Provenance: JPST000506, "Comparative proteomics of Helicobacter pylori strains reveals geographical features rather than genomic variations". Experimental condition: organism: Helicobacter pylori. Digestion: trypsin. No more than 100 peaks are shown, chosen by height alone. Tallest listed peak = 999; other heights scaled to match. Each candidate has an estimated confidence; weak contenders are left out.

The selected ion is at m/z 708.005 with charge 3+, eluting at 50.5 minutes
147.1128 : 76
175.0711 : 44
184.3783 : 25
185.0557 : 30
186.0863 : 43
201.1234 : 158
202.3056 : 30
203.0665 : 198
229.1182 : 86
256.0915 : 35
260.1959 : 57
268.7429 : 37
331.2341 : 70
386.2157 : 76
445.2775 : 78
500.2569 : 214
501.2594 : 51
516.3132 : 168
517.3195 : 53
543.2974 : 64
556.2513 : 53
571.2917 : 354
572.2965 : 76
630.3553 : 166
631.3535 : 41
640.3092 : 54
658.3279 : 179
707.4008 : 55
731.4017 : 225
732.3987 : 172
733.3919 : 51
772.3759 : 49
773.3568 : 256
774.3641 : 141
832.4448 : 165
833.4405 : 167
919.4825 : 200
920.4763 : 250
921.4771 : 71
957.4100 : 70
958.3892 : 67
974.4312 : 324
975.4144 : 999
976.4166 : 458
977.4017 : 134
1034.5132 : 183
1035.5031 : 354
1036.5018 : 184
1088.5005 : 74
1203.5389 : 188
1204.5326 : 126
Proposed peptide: RTQNASN(deam)SDLDSTTNANALK
Confidence: 95%
Theoretical neutral mass: 2120.9934 Da | Backbone bonds with an ion: 16 of 19 | Residues the ladder does not order: R1-Q3, S8-D9
Fragment matches: 147.1128 = y1; 175.0711 = SN(deam)-CO internal; 185.0557 = SN(deam)-H2O internal; 186.0863 = NA internal; 201.1234 = DL-CO internal; 203.0665 = SN(deam) internal; 229.1182 = DL internal; 260.1959 = y2; 331.2341 = y3; 386.2157 = b3; 445.2775 = y4; 500.2569 = b4; 501.2594 = b4 isotope; 516.3132 = y5; 517.3195 = y5 isotope; 543.2974 = a5; 571.2917 = b5; 572.2965 = b5 isotope; 630.3553 = y6; 631.3535 = y6 isotope; 640.3092 = b6-H2O; 658.3279 = b6; 731.4017 = y7; 732.3987 = y7 isotope; 773.3568 = b7; 774.3641 = b7 isotope; 832.4448 = y8; 919.4825 = y9; 957.4100 = b9-H2O; 958.3892 = b9-NH3; 975.4144 = b9; 976.4166 = b9 isotope; 1034.5132 = y10; 1088.5005 = b10; 1203.5389 = b11; 1204.5326 = b11 isotope